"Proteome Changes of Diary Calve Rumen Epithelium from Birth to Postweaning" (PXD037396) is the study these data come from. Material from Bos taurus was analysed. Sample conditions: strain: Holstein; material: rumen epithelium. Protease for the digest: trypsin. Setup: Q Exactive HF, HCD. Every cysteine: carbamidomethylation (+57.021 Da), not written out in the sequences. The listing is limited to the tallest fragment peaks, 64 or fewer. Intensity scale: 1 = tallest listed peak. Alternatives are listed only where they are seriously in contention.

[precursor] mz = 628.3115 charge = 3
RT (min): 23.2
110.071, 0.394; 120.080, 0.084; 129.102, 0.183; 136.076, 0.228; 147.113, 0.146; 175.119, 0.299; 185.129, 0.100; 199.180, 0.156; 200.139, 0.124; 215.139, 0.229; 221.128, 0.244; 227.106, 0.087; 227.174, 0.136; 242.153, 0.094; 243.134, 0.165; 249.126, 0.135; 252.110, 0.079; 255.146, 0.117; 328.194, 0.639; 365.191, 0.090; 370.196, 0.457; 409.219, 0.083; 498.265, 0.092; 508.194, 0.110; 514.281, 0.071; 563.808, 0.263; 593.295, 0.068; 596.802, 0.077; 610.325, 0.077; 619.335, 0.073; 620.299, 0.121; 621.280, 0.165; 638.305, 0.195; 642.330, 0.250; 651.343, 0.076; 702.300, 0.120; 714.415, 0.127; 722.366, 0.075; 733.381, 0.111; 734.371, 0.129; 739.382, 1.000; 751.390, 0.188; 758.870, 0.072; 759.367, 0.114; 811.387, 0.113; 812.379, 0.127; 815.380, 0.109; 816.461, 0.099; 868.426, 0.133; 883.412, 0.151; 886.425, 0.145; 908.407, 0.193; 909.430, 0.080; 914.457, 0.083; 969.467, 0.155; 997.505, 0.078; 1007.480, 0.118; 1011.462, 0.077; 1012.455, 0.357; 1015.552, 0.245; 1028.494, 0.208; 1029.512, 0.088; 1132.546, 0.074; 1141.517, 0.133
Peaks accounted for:
m/z 175.119: y1
m/z 514.281: y4
m/z 642.330: y6
m/z 739.382: y7
m/z 370.196: y7++
m/z 868.426: y8
m/z 969.467: y9
m/z 1132.546: y10
m/z 638.305: b5
m/z 751.390: b6
m/z 914.457: b7
m/z 249.126: y4-NH3++
m/z 722.366: y7-NH3
m/z 508.194: b4-NH3
m/z 620.299: b5-H2O
m/z 621.280: b5-NH3
m/z 733.381: b6-H2O
m/z 734.371: b6-NH3
m/z 997.505: b8-H2O
m/z 199.180: int LL-CO
m/z 227.174: int LL
m/z 110.071: immonium H
m/z 136.076: immonium Y
Leading candidate: QHMQLLYTEPGATHTR [99%]
Mods: none
Monoisotopic mass: 1881.9156 Da
Explained intensity: 45%
Backbone bonds with an ion: 8 of 15
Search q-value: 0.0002
Source protein: Collagen type XVIII alpha 1 chain (COL18A1, F1N6W9)
Protein positions: 566-581
Protein's organism: Bos taurus
Measured neutral mass: 1881.913 Da
Order not shown by the fragments: Q1-L5, G11-A12, T13-T15